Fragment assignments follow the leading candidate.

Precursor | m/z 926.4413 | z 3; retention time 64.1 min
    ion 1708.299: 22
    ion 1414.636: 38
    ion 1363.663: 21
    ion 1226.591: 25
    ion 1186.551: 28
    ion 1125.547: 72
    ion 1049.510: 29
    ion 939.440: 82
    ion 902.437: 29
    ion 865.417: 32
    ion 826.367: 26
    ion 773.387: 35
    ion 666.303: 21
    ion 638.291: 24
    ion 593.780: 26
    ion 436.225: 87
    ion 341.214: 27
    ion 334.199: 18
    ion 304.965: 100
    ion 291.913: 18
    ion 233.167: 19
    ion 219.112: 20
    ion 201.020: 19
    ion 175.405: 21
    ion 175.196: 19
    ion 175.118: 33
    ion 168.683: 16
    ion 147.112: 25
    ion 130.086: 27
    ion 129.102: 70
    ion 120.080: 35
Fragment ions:
F immonium 120.08
y1 175.12
y4 436.23
b10 2+ 593.78
y6 638.29
b7 773.39
y8 826.37
b8 902.44
y9 939.44
b9 1049.51
y11 1125.55
b10 1186.55
y12 1226.59
y13 1363.66
b12 1414.64
Candidate sequences:
1. FVRPSADEFHLDHTSVLSTSDFGGR - firm
Mods: none; Mass error: -6.6 ppm; Intensity explained: 55%; Cleavages seen: 12 of 24; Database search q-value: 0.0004; From protein: Rho GTPase-activating protein 35 (Arhgap35, Q91YM2); Residues: 42-66; Residues whose order the peaks leave open: F1-D7, L11-D12, S15-V16, S18-T19, S20-D21, F22-G24

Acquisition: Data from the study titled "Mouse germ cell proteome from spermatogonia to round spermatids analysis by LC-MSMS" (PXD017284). The sample material stems from Mus musculus. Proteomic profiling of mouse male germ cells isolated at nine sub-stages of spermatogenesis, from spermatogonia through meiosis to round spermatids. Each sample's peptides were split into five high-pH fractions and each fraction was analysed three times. Conditions of this sample: material: male germ cells; fraction: fraction 3. The protein sample was treated with trypsin for digestion. Instrument used: Q Exactive HF. Fragmentation used: HCD.